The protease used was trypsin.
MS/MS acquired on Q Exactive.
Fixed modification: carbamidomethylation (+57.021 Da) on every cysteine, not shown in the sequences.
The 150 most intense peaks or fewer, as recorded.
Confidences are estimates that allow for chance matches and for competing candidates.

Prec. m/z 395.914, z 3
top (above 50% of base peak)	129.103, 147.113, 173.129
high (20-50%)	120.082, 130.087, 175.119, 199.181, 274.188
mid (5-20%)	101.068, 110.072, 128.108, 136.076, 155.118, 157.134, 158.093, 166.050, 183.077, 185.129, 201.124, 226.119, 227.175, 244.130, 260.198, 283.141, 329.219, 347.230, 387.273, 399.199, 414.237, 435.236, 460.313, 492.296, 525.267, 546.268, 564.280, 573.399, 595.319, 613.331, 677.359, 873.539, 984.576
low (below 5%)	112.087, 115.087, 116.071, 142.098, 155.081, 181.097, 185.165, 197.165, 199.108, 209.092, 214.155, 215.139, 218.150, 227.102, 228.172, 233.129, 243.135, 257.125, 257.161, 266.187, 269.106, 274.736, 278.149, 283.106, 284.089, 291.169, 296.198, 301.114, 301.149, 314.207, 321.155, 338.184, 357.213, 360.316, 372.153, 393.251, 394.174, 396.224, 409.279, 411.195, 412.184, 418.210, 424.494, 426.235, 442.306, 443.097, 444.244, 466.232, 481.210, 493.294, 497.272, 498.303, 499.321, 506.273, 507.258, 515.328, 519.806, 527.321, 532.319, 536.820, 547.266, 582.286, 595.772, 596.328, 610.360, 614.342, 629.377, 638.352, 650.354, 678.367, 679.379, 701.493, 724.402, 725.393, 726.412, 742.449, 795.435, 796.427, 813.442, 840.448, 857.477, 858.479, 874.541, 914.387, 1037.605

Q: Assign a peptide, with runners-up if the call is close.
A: IAQGDKIISIK (almost certain, 99%)

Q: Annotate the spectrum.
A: y1-H2O = 129.103 | y1-NH3 = 130.087 | y1 = 147.113 | a2 = 157.134 | b2 = 185.129 | int AQG = 257.125 | y2 = 260.198 | int IIS-H2O = 296.198 | int QGD = 301.114 | int GDK = 301.149 | int IIS = 314.207 | y3-H2O = 329.219 | y3 = 347.230 | int DKI = 357.213 | int AQGD = 372.153 | int GDKI = 414.237 | y4-H2O = 442.306 | y4 = 460.313 | y9-H2O++ = 492.296 | y10++ = 536.820 | y5 = 573.399 | b6-H2O = 595.319 | b6-H2O isotope = 596.328 | b6 = 613.331 | y6 = 701.493 | b7 = 726.412 | y8 = 873.539 | y8 isotope = 874.541 | y9-NH3 = 984.576